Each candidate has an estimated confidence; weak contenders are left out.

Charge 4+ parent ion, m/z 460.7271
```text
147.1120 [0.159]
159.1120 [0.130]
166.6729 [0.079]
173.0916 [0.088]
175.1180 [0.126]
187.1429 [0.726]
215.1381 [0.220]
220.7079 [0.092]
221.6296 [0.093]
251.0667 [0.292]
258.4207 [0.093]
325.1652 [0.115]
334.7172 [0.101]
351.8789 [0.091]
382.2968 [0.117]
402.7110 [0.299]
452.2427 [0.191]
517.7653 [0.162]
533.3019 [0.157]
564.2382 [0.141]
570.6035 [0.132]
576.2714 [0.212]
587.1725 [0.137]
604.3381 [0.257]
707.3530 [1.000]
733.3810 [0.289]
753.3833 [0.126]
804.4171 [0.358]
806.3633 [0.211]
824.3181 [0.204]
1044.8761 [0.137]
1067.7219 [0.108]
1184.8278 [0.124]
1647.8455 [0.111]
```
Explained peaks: 175.1180 [y1] | 402.7110 [y7^2] | 452.2427 [y8^2] | 517.7653 [y9^2] | 533.3019 [y4] | 564.2382 [DRYE internal] | 576.2714 [y14^3] | 604.3381 [y5] | 733.3810 [y6] | 804.4171 [y7] | 806.3633 [b6]
Assignment: LDRYEEMVAEAEKTR
Chance of being right: 99%
Modifications: none | Chemical formula: C77H126N22O28S | Theoretical neutral mass: 1838.8833 Da | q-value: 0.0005 | Protein's organism: Mycolicibacterium smegmatis

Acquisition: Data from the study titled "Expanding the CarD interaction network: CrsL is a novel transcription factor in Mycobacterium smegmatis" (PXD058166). The sample was obtained from Mycolicibacterium smegmatis. Sample conditions: material: cells; genotype: CarD-FLAG; treatment: anhydrotetracycline induction; dose: 1 ng/mL anhydrotetracycline; time: stationary phase (24 h); medium: Middlebrook 7H9 with 0.2% glycerol and 0.05% Tween 80; extract: anti-FLAG immunoprecipitation eluate. Digestion of the proteins employed trypsin. The fragmentation method was HCD, and the measurements were made on Orbitrap Fusion Lumos.